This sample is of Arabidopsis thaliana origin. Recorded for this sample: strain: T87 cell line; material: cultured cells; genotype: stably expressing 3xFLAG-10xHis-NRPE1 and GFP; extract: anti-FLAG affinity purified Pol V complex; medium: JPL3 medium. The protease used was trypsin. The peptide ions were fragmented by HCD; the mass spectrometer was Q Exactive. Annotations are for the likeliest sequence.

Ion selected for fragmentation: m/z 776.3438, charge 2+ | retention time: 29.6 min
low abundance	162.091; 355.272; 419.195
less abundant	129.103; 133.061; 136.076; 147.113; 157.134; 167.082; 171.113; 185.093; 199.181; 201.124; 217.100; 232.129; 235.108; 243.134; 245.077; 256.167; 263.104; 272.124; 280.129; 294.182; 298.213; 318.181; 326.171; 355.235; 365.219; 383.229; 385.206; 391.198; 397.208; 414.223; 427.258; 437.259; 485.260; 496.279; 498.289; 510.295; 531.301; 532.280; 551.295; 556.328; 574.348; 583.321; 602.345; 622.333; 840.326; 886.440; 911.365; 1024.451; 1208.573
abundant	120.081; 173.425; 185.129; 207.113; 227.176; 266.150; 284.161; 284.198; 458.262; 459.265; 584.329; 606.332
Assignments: 147.113 (y1 +K); 294.182 (y2 +F); 365.219 (y3 +A); 551.295 (y4 +W); 622.333 (y5 +A); 886.440 (y7 +TY); 235.108 (b2 +FS); 129.103 (y1-H2O); 217.100 (b2-H2O); 207.113 (a2); 120.081 (imm F); 136.076 (imm Y)
Candidates: {"FSSDGGDTYAWAFK": 0.95}
Modified residues: none | Formula: C72H94N16O23 | Error: +3.4 ppm | Intensity explained: 23% | Backbone bonds with an ion: 7 of 13 | Measured neutral mass: 1550.673 Da | Termini: one end was not made by the enzyme